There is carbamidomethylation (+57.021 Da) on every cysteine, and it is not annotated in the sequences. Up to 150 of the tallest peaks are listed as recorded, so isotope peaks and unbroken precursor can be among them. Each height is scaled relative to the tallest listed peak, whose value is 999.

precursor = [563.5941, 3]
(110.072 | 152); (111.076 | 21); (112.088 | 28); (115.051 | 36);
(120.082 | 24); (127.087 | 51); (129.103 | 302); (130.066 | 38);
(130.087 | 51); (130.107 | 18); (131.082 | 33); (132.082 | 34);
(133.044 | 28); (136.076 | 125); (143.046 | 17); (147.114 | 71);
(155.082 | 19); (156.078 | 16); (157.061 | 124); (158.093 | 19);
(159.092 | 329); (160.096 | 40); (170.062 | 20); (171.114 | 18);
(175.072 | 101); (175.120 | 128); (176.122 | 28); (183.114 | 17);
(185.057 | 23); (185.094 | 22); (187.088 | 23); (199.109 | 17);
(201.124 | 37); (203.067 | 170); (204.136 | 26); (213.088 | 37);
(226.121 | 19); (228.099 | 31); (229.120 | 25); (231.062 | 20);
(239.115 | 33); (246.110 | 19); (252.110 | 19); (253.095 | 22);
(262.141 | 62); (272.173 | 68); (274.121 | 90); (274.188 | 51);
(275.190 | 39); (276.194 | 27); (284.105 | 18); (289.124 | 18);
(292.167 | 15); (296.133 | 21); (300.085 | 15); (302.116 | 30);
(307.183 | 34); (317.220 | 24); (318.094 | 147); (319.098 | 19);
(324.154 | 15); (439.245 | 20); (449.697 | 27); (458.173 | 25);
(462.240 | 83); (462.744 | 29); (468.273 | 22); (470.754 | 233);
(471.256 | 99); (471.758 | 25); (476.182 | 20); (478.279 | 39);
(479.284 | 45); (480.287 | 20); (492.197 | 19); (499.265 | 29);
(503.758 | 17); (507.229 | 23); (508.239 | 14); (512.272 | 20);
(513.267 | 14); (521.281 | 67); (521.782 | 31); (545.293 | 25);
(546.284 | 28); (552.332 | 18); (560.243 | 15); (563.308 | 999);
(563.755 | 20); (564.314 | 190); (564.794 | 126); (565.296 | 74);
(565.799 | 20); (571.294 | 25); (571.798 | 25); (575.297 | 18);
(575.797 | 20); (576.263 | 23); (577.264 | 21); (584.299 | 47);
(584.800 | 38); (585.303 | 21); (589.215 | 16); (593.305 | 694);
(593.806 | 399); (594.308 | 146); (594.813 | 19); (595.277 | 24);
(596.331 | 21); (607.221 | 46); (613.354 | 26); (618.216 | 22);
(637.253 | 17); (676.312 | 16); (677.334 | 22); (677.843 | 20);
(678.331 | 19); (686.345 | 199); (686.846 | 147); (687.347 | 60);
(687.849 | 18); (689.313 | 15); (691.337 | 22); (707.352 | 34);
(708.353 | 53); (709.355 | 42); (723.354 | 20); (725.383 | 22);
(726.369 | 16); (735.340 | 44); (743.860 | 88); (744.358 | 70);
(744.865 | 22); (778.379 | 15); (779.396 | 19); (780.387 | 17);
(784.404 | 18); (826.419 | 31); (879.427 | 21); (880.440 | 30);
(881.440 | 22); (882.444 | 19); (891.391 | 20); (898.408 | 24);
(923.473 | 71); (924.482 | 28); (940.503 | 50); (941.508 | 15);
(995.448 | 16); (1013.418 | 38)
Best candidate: SDDWGSTPTEQGRPR
Certainty: 99%
Other candidates: none close
Chemical formula: C69H105N23O27
Monoisotopic mass: 1687.7550 Da
Precursor mass error: +3.2 ppm
Share of listed intensity explained: 50%
Taxon: Homo sapiens
Neutral mass: 1687.760 Da
Specificity: one end was not made by the enzyme
Stretches of unproven order: S1-D2, G5-S6, P8-E10, Q11-R13
Fragment assignments: 175.120 y1, 272.173 y2, 613.354 y5, 307.183 y5(2+), 940.503 y8, 470.754 y8(2+), 521.281 y9(2+), 593.305 y11(2+), 686.345 y12(2+), 743.860 y13(2+), 203.067 b2, 318.094 b3, 158.093 y1-NH3, 468.273 y4-NH3, 596.331 y5-NH3, 826.419 y7-NH3, 923.473 y8-NH3, 462.240 y8-NH3(2+), 512.272 y9-H2O(2+), 584.299 y11-H2O(2+), 677.334 y12-H2O(2+), 735.340 y13-NH3(2+), 185.057 b2-H2O, 300.085 b3-H2O, 175.072 a2, 171.114 internal TP-CO, 199.109 internal TP, 228.099 internal GST-H2O, 231.062 internal DD, 246.110 internal GST, 274.121 internal DW-CO, 302.116 internal DW, 439.245 internal QGRP, 112.088 immonium R-NH3, 159.092 immonium W, 160.096 immonium W isotope, 176.122 y1 isotope, 319.098 b3 isotope, 462.744 y8-NH3(2+) isotope, 471.256 y8(2+) isotope, 471.758 y8(2+) 2nd isotope, 521.782 y9(2+) isotope, 584.800 y11-H2O(2+) isotope, 585.303 y11-H2O(2+) 2nd isotope, 593.806 y11(2+) isotope, 594.308 y11(2+) 2nd isotope, 594.813 y11(2+) 3rd isotope, 686.846 y12(2+) isotope, 687.347 y12(2+) 2nd isotope, 687.849 y12(2+) 3rd isotope, 744.358 y13(2+) isotope, 744.865 y13(2+) 2nd isotope, 924.482 y8-NH3 isotope, 941.508 y8 isotope

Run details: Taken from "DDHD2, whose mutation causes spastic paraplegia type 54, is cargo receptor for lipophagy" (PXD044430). The sample was obtained from Homo sapiens. Conditions of this sample: strain: 293T; material: cell lysate; genotype: FLAG-DDHD2 overexpression; treatment: oleic acid; extract: anti-FLAG immunoprecipitation. The digest was prepared with trypsin. Which instrument and fragmentation? Orbitrap Fusion Lumos and HCD.